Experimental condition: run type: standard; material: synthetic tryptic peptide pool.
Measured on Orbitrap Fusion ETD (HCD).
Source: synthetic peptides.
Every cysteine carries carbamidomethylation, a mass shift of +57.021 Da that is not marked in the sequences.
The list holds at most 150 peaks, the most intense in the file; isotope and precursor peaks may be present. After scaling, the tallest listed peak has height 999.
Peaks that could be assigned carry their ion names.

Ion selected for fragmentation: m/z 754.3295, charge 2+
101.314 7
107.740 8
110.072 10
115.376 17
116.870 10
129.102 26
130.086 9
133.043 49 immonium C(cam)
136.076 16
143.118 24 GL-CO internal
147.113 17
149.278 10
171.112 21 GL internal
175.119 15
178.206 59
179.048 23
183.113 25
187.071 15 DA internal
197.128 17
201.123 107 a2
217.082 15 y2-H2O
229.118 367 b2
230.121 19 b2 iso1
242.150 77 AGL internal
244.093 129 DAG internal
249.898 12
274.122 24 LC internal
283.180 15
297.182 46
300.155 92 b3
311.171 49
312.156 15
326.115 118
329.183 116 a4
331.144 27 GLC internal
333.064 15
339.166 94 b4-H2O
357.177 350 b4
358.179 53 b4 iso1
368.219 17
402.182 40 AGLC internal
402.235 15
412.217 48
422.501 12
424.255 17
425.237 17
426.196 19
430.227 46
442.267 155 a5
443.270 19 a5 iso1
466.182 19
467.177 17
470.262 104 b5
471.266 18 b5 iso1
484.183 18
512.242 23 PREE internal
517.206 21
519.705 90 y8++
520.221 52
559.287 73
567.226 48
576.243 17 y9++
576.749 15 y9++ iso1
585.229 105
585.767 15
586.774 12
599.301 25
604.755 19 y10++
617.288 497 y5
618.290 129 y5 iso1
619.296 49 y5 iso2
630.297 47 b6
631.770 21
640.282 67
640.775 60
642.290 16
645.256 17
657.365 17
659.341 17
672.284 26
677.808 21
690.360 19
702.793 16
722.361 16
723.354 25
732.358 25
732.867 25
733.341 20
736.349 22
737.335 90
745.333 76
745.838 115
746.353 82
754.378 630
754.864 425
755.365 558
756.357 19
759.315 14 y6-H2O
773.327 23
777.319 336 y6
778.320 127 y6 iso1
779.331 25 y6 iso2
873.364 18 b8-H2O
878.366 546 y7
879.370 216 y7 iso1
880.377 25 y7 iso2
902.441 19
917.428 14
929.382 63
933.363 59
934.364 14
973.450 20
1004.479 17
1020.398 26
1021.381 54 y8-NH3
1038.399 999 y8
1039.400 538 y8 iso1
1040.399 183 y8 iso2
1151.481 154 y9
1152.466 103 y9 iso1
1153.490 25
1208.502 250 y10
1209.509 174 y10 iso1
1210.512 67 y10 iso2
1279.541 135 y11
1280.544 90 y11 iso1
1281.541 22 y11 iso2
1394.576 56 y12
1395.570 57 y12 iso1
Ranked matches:
#1 LDAGLCTCPREES 0.99
Elemental formula: C59H98N18O24S2 | Theoretical neutral mass: 1506.6443 Da | Intensity explained: 65% | Bond coverage: 8 of 12 | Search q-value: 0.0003 | Observed mass: 1506.644 Da | Order not fixed by the main ion series: P9-S13